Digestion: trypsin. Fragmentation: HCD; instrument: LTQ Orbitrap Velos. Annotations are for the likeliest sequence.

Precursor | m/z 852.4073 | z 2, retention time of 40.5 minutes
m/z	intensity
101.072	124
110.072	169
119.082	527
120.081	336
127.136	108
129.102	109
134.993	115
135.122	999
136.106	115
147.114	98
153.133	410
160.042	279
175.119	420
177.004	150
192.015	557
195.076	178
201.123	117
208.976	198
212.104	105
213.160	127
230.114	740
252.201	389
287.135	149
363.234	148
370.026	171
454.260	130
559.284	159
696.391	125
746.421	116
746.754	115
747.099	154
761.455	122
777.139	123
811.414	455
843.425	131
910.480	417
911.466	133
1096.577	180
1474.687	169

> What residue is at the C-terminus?
K, lysine.

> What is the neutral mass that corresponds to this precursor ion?
Mass (neutral) 1702.800 Da, computed as (m/z − 1.00728) × 2.

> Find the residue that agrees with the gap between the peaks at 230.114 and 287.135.
The separation is 57.021, consistent with glycine (G) at residue mass 57.021.

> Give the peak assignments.
  153.133 y(1) +K(+6)
  252.201 y(2) +V
  454.260 y(4) +SD
  696.391 y(6) +LE
  811.414 y(7) +D
  910.480 y(8) +V
  1096.577 y(10) +SV
  1474.687 y(14)
  230.114 b(2) +TQ
  287.135 b(3) +G
  135.122 y(1)-H2O
  136.106 y(1)-NH3
  212.104 b(2)-H2O
  101.072 imm. Q

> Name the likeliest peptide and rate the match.
TQGSSM(ox)SVVDLESDVK(+6) - 99%

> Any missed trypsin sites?
Zero missed sites.

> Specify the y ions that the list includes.
y1, y2, y4, y6, y7, y8, y10 and y14.

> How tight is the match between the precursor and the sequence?
The theoretical m/z is 852.4086, which gives an error of -1.5 ppm.